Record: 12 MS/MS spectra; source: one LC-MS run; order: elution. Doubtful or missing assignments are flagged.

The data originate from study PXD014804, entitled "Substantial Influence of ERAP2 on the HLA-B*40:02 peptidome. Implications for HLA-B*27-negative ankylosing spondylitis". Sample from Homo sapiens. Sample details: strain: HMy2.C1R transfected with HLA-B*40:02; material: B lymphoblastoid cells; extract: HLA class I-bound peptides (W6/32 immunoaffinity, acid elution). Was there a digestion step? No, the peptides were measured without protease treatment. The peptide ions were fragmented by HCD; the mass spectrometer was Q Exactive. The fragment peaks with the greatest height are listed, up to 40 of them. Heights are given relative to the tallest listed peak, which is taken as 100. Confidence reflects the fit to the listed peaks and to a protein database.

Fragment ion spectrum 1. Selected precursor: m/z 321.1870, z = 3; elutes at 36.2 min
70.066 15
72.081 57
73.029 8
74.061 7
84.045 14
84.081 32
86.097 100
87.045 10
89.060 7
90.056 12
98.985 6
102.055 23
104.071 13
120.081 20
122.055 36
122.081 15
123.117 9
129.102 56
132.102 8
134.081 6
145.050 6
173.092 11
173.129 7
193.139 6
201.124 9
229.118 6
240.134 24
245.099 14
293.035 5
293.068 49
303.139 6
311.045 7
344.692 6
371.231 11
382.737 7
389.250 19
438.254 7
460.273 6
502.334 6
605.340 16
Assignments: none made
Peptide: unknown

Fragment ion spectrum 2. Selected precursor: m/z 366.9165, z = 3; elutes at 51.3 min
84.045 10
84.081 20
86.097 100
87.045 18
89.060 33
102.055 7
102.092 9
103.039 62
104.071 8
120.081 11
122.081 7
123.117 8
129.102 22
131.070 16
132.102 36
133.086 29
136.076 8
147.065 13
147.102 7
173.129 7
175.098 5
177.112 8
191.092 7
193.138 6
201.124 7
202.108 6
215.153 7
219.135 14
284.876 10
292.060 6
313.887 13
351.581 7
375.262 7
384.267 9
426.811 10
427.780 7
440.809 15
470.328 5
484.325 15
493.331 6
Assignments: 84.045 imm(Q-NH3), 84.081 imm(K-NH3), 86.097 imm(L/I), 132.102 y1, 201.124 y2-H2O, 219.135 y2, 375.262 b6-H2O++, 384.267 b6++, 440.809 b7++, 484.325 b8++
Peptide: RQLKKLISL (60%) or KQLRKLLLS (10%)
The fragments do not clearly separate these candidates.

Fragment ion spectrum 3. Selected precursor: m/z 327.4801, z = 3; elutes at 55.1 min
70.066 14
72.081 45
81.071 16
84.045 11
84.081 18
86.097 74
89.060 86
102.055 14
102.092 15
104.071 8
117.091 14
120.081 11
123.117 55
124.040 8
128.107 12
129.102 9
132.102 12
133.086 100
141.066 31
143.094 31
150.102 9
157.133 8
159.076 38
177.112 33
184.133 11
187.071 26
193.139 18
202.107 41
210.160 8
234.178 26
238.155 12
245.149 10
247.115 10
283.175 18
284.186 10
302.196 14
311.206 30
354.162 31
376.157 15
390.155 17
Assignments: none made
Peptide: not identified

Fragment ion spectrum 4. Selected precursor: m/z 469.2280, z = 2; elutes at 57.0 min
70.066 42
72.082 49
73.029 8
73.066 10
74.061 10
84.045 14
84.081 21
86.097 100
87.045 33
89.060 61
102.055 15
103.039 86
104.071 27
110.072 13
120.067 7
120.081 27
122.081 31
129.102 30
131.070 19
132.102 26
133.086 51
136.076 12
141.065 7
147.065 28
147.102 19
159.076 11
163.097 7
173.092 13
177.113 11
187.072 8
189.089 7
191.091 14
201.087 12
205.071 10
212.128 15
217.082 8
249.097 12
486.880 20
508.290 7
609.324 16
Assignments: none made
Peptide: none found

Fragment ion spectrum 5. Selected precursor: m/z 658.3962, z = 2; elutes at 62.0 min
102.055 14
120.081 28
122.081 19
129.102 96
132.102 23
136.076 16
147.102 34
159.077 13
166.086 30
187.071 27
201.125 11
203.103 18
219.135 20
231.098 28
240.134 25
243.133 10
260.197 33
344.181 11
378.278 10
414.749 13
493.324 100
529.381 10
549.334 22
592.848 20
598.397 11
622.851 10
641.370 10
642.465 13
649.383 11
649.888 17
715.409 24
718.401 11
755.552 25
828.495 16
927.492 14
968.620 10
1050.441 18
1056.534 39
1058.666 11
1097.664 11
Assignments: 102.055 imm(E), 132.102 y1, 201.125 y2-H2O, 219.135 y2, 240.134 b2-H2O, 549.334 b9++, 592.848 b10++, 598.397 b5, 649.383 precursor-H2O++, 649.888 precursor-NH3++, 718.401 y6, 968.620 b8, 1058.666 y9, 1097.664 b9
Peptide: KEKLVKEIESL (99%)
Theoretical neutral mass: 1314.7759 Da | Species: Homo sapiens | Order taken from the database: K1-E2, K3-V5, K6-I8

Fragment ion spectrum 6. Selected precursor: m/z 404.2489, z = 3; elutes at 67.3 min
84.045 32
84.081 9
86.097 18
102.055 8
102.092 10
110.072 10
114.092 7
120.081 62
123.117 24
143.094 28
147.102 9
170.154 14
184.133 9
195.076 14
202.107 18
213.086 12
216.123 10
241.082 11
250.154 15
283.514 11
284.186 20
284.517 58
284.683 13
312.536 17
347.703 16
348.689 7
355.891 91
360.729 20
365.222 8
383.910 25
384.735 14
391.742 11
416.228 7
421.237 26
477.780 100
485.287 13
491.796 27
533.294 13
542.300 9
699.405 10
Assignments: none made
Peptide: unassigned

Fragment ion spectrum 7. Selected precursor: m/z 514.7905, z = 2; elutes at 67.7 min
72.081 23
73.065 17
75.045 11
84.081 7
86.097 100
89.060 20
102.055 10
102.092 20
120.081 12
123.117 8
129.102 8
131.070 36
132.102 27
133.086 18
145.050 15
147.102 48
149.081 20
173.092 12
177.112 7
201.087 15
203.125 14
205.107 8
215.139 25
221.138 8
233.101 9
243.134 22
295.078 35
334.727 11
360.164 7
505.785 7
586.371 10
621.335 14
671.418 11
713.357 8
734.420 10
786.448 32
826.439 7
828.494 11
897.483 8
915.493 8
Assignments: 86.097 imm(L/I), 102.055 imm(E), 132.102 y1, 173.092 a2, 201.087 b2, 505.785 precursor-H2O++, 586.371 y6, 713.357 b7, 826.439 b8, 828.494 y8, 897.483 b9
Peptide: AEELGRGIAL (80%) or IEAENRALI (15%)
The fragments do not clearly separate these candidates.

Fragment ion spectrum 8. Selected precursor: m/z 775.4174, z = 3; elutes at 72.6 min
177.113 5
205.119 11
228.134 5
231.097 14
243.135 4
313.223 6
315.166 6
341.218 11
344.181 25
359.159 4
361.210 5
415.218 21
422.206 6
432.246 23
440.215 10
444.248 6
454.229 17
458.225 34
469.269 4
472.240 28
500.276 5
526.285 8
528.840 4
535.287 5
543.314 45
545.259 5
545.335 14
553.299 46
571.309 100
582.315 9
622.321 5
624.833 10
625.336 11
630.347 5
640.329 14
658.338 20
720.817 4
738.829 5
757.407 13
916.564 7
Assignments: none made
Peptide: unassigned

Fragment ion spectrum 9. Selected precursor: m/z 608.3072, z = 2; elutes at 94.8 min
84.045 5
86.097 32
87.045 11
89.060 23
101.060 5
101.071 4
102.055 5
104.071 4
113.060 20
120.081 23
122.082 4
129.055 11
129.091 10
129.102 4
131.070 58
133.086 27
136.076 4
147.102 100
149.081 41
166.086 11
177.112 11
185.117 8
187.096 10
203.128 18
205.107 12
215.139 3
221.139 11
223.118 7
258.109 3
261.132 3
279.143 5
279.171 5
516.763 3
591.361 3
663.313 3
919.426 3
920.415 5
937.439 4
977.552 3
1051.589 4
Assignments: 84.045 imm(E-H2O), 86.097 imm(L/I), 101.071 a1, 102.055 imm(E), 120.081 imm(F), 166.086 y1, 258.109 b2, 279.171 y2, 516.763 b8-H2O++, 663.313 b5-NH3, 919.426 b7-H2O, 920.415 b7-NH3, 937.439 b7
Peptide: QEKFFQELF (70%)

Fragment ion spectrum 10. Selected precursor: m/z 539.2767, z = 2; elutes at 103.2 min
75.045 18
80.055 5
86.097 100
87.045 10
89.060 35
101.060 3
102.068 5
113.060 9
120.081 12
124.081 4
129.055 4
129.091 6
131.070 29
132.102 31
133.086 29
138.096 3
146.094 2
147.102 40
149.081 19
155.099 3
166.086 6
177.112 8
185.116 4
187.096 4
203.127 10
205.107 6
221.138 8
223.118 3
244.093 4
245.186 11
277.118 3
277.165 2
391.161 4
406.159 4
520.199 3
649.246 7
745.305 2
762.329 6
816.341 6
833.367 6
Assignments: 86.097 imm(L/I), 120.081 imm(F), 132.102 y1, 244.093 b2, 245.186 y2, 277.118 internal EF, 391.161 b3, 406.159 internal EFE, 520.199 b4, 649.246 b5, 745.305 b6-NH3, 762.329 b6, 816.341 b7-NH3, 833.367 b7
Peptide: NEFEELAIL (98%)
Theoretical neutral mass: 1076.5390 Da | Species: Homo sapiens | Order taken from the database: N1-E2

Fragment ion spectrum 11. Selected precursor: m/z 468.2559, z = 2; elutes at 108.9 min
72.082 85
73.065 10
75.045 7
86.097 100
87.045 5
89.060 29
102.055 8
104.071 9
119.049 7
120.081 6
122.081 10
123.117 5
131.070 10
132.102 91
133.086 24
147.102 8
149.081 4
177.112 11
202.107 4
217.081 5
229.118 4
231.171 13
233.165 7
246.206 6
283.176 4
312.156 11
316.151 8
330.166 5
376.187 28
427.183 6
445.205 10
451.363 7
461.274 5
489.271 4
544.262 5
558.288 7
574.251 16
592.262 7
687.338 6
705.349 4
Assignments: none made
Peptide: not identified

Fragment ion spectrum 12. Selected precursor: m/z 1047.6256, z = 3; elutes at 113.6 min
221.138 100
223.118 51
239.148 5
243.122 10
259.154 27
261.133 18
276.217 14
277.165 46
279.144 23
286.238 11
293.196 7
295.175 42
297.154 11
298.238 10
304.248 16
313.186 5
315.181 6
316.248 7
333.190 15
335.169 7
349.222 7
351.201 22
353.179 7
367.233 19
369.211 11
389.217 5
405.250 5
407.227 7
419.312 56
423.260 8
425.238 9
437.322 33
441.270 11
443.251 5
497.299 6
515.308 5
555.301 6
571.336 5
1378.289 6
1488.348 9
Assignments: none made
Peptide: none found